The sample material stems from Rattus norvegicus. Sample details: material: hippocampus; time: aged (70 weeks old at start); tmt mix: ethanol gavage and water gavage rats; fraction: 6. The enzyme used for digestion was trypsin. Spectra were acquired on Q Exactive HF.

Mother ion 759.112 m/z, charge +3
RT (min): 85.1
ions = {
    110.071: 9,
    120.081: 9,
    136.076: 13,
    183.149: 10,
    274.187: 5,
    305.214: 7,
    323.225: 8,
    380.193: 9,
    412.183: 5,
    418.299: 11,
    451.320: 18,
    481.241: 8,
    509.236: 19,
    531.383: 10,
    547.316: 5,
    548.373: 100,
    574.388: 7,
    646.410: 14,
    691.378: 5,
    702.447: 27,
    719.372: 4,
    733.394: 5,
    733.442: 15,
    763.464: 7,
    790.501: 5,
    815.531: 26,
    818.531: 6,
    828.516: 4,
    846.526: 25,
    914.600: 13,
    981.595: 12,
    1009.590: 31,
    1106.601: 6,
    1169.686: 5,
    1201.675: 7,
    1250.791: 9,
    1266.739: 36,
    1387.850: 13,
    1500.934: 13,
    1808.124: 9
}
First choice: (tmtpro)-LIN(deam)SLYPPGQEPIPK(tmtpro)
Est. probability: 0.98
Other contenders: none close
PTMs: a TMTpro tag on the N-terminus, deamidation on N3 and a TMTpro tag on K15
Molecular formula: C94[13C]14H173N19[15N]4O29
Monoisotopic mass: 2274.3121 Da
Matched intensity: 62%
Order not fixed by the main ion series: P8-I13
Assignments: 451.32 = y1, 548.37 = y2, 1169.69 = y8, 1266.74 = y9, 418.30 = b1, 531.38 = b2, 646.41 = b3, 733.44 = b4, 846.53 = b5, 1009.59 = b6, 828.52 = b5-H2O, 818.53 = a5, 981.60 = a6, 380.19 = int. PPGQ, 412.18 = int. PGQE, 509.24 = int. PPGQE, 136.08 = Imm-Y, 305.21 = tag ion